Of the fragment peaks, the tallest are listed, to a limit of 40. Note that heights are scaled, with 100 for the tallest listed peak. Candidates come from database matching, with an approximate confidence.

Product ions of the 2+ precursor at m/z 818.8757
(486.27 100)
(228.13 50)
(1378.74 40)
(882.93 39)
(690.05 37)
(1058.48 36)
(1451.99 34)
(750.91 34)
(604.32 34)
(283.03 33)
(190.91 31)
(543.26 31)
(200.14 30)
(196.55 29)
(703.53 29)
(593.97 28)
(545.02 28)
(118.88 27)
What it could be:
1) QVTSYEDDVNPNQK (60%)
2) something else (40%)
Precursor neutral mass: 1635.737 Da
Interpreted peaks: {"a2+": 200.14, "b2+": 228.13, "y4+": 486.27, "y9+": 1058.48}

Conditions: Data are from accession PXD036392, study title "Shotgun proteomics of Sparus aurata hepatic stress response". The sample derives from Sparus aurata. Digestion of the proteins employed trypsin. Instrument for these spectra: Q Exactive.